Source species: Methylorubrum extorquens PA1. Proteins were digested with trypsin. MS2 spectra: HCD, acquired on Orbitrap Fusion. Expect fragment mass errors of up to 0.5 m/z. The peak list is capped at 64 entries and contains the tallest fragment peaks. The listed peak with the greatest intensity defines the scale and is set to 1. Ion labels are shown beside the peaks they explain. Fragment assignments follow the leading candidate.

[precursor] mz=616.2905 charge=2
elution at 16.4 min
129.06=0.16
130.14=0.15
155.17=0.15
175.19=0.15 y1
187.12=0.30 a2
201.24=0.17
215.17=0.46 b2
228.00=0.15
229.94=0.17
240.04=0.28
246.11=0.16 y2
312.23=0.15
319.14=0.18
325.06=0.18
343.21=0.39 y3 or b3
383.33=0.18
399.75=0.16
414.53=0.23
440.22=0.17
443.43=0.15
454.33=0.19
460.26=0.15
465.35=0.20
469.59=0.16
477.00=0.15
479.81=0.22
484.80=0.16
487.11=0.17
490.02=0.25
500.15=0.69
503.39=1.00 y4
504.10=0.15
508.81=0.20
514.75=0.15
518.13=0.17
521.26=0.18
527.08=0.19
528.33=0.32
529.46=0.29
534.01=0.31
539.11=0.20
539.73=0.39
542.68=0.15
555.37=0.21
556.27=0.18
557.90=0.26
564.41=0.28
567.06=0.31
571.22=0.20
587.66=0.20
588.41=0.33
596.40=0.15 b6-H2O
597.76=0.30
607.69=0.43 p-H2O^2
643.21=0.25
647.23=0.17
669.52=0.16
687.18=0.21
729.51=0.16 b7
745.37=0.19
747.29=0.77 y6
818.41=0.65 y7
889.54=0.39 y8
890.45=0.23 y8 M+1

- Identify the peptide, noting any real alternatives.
  LTQAAEDC[Carbamidomethyl]PAR
Conf.: 99%
Other contenders: nothing close

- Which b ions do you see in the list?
  b2 and b7.

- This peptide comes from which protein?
  YicC family protein (KEC54_11470, A0AAX3WPE8), residues 181 to 191; number of other genes with the same peptide: 1.